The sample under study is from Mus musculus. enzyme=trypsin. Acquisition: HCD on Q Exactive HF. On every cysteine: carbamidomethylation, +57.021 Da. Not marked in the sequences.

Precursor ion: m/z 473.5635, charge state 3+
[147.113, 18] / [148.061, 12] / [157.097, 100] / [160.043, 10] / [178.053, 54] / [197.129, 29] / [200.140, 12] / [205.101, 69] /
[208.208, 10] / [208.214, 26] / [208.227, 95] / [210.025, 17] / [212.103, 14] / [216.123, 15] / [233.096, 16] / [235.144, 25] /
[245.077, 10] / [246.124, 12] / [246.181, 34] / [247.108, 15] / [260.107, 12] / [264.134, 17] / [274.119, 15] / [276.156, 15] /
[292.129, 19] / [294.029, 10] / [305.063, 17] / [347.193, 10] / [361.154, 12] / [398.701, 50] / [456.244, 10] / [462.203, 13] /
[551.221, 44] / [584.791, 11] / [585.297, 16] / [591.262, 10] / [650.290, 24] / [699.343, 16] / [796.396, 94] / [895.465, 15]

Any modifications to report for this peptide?
No, nothing to report.

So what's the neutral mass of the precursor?
Multiplying (m/z − 1.00728) by 3 gives a neutral mass of 1417.669 Da.

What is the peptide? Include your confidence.
TMQYVPNSHDVK
How sure: secure, 99%

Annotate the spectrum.
y7+ (796.40), a2+ (205.10), y7++ (398.70), PNSHD internal (551.22), y2+ (246.18), PNSHDV internal (650.29), y1+ (147.11), y6+ (699.34), b2+ (233.10), y5+ (585.30), y8+ (895.47), b3+ (361.15), y10-H2O++ (584.79)